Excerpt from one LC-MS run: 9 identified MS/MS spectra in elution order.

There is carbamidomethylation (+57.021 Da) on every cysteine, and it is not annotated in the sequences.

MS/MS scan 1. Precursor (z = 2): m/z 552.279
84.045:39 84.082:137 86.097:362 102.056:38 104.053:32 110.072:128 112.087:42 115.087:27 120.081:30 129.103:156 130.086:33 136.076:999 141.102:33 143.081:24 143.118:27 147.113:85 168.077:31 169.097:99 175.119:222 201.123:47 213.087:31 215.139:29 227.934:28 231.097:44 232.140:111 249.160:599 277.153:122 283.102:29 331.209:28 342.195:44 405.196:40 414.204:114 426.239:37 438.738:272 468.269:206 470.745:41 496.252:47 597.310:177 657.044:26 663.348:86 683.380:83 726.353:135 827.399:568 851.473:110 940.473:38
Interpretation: YLTEEHVGR (confidence 99%)
Fragment annotation:
- 84.045: immonium E-H2O
- 86.097: immonium L/I
- 102.056: immonium E
- 110.072: immonium H
- 112.087: immonium R-NH3
- 136.076: immonium Y
- 175.119: y1
- 213.087: internal-TE-H2O
- 215.139: internal-LT
- 231.097: internal-TE
- 232.140: y2
- 249.160: a2
- 277.153: b2
- 331.209: y3
- 405.196: y7-H2O++
- 414.204: y7++
- 468.269: y4
- 470.745: y8++
- 597.310: y5
- 726.353: y6
- 827.399: y7

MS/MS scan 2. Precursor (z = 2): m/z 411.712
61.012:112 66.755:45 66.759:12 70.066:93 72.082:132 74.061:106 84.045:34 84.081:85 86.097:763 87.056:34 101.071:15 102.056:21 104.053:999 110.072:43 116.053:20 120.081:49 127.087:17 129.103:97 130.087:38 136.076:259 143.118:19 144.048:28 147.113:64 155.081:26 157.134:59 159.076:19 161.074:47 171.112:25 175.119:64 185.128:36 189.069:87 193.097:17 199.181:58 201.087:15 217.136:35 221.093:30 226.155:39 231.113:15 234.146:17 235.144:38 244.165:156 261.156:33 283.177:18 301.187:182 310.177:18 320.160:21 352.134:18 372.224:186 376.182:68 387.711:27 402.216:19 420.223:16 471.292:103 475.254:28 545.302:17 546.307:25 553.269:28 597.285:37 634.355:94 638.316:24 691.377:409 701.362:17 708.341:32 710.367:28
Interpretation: MGYVAGPK (confidence 99%)
Fragment annotation:
- 70.066: immonium P
- 72.082: immonium V
- 84.081: immonium K-NH3
- 104.053: immonium M
- 127.087: internal-GP-CO
- 129.103: y1-H2O
- 130.087: y1-NH3
- 136.076: immonium Y
- 143.118: internal-VA-CO
- 147.113: y1
- 155.081: internal-GP
- 161.074: a2
- 171.112: internal-VA
- 189.069: b2
- 193.097: internal-GY-CO
- 221.093: internal-GY
- 226.155: y2-H2O
- 244.165: y2
- 283.177: y3-H2O
- 301.187: y3
- 320.160: internal-GYV
- 352.134: b3
- 372.224: y4
- 471.292: y5
- 634.355: y6
- 691.377: y7

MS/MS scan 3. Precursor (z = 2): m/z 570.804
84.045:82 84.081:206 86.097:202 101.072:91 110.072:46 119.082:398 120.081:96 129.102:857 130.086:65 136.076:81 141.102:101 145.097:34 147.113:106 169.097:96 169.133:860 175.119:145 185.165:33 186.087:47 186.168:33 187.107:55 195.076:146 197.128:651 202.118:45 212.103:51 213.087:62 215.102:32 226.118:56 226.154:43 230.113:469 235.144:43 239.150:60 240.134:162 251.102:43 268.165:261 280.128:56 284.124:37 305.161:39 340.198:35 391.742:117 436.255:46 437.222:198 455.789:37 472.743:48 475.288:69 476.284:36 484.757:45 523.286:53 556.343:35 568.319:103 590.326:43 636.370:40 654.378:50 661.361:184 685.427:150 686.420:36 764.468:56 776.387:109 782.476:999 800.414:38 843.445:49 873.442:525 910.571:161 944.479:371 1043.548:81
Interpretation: PVAPDANSTLR (confidence 99%)
Fragment annotation:
- 86.097: immonium L/I
- 169.133: a2
- 175.119: y1
- 197.128: b2
- 268.165: b3
- 284.124: internal-APD
- 437.222: y8++
- 472.743: y9++
- 476.284: y4
- 590.326: y5
- 661.361: y6
- 776.387: y7
- 873.442: y8
- 944.479: y9
- 1043.548: y10

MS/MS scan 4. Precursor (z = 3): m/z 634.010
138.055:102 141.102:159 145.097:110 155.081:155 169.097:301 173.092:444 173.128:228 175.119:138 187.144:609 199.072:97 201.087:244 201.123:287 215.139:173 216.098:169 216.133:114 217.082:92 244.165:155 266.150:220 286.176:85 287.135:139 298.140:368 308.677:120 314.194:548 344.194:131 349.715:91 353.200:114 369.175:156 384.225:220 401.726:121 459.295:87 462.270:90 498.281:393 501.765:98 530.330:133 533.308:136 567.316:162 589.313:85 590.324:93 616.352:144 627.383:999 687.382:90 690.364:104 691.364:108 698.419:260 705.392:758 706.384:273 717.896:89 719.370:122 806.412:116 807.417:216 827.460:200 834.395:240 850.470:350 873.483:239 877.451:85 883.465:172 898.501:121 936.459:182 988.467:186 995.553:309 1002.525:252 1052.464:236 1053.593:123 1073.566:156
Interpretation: AEPPAPVATAPAEAPASKPK (confidence 99%)
Fragment annotation:
- 173.092: a2
- 201.087: b2
- 244.165: y2
- 266.150: internal-PPA
- 298.140: b3
- 314.194: y6++
- 349.715: y7++
- 369.175: internal-APAE
- 384.225: internal-PASK
- 459.295: y4
- 462.270: internal-PPAPV
- 498.281: y10++
- 530.330: y5
- 533.308: internal-PPAPVA
- 567.316: y18+++
- 627.383: y6
- 698.419: y7
- 717.896: y15++
- 827.460: y8
- 850.470: y18++
- 877.451: b19++
- 898.501: y9
- 995.553: y10
- 1002.525: b11
- 1073.566: b12

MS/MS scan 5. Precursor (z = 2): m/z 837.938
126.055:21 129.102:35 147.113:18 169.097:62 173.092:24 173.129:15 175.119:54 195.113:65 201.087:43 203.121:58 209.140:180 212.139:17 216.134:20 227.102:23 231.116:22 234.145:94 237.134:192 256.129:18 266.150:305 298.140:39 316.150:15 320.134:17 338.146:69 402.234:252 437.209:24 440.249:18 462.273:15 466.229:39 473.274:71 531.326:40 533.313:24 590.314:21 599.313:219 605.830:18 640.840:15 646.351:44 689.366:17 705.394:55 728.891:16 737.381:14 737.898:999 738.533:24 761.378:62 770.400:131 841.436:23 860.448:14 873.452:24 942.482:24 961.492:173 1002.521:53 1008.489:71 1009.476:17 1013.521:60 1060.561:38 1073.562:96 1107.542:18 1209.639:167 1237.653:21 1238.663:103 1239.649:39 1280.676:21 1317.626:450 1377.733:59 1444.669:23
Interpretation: AEPPAPVATAPAEAPASK (confidence 99%)
Fragment annotation:
- 129.102: y1-H2O
- 147.113: y1
- 169.097: internal-PA
- 173.092: a2
- 195.113: internal-PP
- 201.087: b2
- 216.134: y2-H2O
- 227.102: internal-EP
- 234.145: y2
- 256.129: internal-PAS
- 266.150: internal-PPA
- 298.140: b3
- 402.234: y4
- 440.249: internal-PVATA
- 462.273: internal-PPAPV
- 466.229: b5
- 473.274: y5
- 640.840: y14++
- 689.366: y15++
- 728.891: y16-H2O++
- 737.898: y16++
- 770.400: y8
- 841.436: y9
- 942.482: y10
- 1002.521: b11
- 1013.521: y11
- 1073.562: b12
- 1209.639: y13
- 1280.676: y14
- 1377.733: y15

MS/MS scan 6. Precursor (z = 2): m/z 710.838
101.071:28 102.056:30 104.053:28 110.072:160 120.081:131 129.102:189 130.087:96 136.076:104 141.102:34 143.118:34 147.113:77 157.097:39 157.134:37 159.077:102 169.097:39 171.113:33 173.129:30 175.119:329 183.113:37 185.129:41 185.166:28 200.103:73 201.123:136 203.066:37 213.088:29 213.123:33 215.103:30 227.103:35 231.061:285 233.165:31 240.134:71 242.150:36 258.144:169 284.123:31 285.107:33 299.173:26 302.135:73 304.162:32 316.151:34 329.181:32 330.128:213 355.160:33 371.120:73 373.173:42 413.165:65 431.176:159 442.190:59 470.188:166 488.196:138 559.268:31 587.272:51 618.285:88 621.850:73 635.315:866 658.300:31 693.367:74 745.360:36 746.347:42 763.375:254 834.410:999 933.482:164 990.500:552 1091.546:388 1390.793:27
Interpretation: DDVTGVAQPSFER (confidence 99%)
Fragment annotation:
- 101.071: immonium Q
- 102.056: immonium E
- 120.081: immonium F
- 129.102: internal-GV-CO
- 143.118: internal-VA-CO
- 157.097: internal-GV
- 159.077: internal-TG
- 171.113: internal-VA
- 173.129: internal-VT-CO
- 175.119: y1
- 183.113: internal-VT-H2O
- 200.103: internal-AQ
- 201.123: internal-VT
- 203.066: a2
- 215.103: internal-DV
- 231.061: b2
- 240.134: internal-VTG-H2O
- 258.144: internal-VTG
- 299.173: internal-VAQ
- 302.135: a3
- 304.162: y2
- 316.151: internal-DVT
- 329.181: internal-TGVA
- 330.128: b3
- 373.173: internal-DVTG
- 413.165: b4-H2O
- 431.176: b4
- 470.188: b5-H2O
- 488.196: b5
- 559.268: a6
- 587.272: b6
- 618.285: y5-NH3
- 635.315: y5
- 658.300: b7
- 745.360: y6-H2O
- 746.347: y6-NH3
- 763.375: y6
- 834.410: y7
- 933.482: y8
- 990.500: y9
- 1091.546: y10

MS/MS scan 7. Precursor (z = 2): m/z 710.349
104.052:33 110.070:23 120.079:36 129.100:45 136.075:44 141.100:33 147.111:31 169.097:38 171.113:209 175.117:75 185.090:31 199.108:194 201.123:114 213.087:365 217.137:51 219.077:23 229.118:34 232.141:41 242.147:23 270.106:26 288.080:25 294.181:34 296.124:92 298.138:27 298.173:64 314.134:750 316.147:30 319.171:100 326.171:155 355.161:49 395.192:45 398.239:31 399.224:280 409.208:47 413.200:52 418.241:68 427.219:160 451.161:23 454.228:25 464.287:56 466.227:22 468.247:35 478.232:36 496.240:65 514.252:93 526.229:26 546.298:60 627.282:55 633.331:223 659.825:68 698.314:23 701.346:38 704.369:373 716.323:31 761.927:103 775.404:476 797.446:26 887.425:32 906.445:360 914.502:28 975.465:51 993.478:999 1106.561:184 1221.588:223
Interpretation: TPDISMAASQVSGR (confidence 99%)
Fragment annotation:
- 104.052: immonium M
- 171.113: a2
- 175.117: y1
- 199.108: b2
- 201.123: internal-IS
- 213.087: internal-PD
- 229.118: internal-DI
- 232.141: y2
- 296.124: b3-H2O
- 298.138: internal-DIS-H2O
- 314.134: b3
- 316.147: internal-DIS
- 319.171: y3
- 326.171: internal-PDI
- 399.224: a4
- 409.208: b4-H2O
- 413.200: internal-PDIS
- 418.241: y4
- 427.219: b4
- 496.240: b5-H2O
- 514.252: b5
- 546.298: y5
- 627.282: b6-H2O
- 633.331: y6
- 659.825: y13++
- 698.314: b7-H2O
- 701.346: precursor-H2O++
- 704.369: y7
- 716.323: b7
- 775.404: y8
- 906.445: y9
- 975.465: y10-H2O
- 993.478: y10
- 1106.561: y11
- 1221.588: y12

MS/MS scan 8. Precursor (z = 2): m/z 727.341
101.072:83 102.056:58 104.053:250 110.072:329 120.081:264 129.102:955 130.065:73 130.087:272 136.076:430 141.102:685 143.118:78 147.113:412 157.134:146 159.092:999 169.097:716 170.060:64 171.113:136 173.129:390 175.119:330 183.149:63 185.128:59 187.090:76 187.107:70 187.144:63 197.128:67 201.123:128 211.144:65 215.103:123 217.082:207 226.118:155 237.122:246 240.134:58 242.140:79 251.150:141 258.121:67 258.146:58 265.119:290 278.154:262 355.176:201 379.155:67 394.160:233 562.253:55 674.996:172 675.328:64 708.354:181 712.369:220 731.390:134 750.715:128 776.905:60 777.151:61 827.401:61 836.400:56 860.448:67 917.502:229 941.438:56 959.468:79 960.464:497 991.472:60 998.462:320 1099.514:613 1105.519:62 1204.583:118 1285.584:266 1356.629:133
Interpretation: PAWTGNDGTYLMK (confidence 99%)
Fragment annotation:
- 104.053: immonium M
- 129.102: y1-H2O
- 130.087: y1-NH3
- 136.076: immonium Y
- 141.102: a2
- 147.113: y1
- 159.092: immonium W
- 169.097: b2
- 237.122: internal-TY-CO
- 265.119: internal-TY
- 278.154: y2
- 355.176: b3
- 712.369: y6
- 827.401: y7
- 941.438: y8
- 998.462: y9
- 1099.514: y10
- 1285.584: y11
- 1356.629: y12

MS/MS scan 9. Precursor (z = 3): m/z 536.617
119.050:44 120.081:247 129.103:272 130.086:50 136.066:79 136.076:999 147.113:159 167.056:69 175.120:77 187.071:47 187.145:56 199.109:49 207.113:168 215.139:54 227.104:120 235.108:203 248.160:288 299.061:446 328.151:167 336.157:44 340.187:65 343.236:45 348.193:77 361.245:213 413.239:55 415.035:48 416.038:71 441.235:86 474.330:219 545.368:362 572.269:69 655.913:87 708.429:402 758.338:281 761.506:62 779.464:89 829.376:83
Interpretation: TPEIMADAAYAILTK (confidence 99%)
Fragment annotation:
- 129.103: y1-H2O
- 130.086: y1-NH3
- 136.076: immonium Y
- 147.113: y1
- 187.071: internal-AD
- 187.145: internal-LT-CO
- 199.109: b2
- 207.113: internal-AY-CO
- 215.139: internal-LT
- 227.104: internal-PE
- 235.108: internal-AY
- 248.160: y2
- 328.151: b3
- 340.187: internal-PEI
- 343.236: y3-H2O
- 348.193: internal-YAI
- 361.245: y3
- 413.239: a4
- 441.235: b4
- 474.330: y4
- 545.368: y5
- 572.269: b5
- 708.429: y6
- 758.338: b7
- 779.464: y7
- 829.376: b8

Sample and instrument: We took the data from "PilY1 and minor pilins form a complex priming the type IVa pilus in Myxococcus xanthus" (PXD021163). The sample material stems from Myxococcus xanthus DK 1622. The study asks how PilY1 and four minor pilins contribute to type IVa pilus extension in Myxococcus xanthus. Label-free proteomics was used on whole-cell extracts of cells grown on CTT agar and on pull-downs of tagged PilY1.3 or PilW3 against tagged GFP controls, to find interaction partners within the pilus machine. Experimental condition: strain: DK1622 derivative. The proteins had been digested by trypsin. Measurements were performed with Q Exactive as the instrument.